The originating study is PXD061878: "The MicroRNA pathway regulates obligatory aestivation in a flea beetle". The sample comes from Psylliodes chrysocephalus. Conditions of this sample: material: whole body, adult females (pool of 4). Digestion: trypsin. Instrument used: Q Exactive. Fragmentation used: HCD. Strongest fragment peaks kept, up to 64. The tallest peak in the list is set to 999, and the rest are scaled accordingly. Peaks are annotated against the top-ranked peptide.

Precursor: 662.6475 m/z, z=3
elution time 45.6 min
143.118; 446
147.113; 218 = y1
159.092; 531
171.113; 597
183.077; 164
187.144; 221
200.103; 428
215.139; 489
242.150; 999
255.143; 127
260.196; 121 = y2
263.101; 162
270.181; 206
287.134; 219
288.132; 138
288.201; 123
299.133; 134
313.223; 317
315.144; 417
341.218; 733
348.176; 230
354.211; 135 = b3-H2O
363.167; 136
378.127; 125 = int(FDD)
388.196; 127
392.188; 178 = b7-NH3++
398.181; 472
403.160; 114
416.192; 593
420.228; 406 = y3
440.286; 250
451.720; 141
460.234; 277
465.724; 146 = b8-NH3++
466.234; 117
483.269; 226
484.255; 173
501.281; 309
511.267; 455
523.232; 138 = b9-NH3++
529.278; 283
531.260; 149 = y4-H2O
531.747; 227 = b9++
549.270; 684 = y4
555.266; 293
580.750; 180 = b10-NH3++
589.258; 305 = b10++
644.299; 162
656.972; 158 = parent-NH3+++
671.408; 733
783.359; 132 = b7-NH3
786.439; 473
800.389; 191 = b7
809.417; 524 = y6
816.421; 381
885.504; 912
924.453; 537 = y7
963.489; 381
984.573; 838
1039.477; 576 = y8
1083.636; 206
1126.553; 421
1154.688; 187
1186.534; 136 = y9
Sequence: KDKEQGNFDDFLEC(+57.02)LK - 0.99
Molecular formula: C86H132N22O30S | Cleavages seen: 8 of 15 | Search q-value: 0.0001 | Protein match: Myosin light chain alkali (PSYICH_LOCUS12988, A0A9P0GK47) | Protein positions: 76-91 | Neutral mass: 1984.921 Da | Order not shown by the fragments: K1-N7, F11-L12
Probably co-isolated: AQYFGELNDLR (2+), giving b2 200.10, y2 288.20, b3 363.17, y7 816.42, y8 963.49, y9 1126.55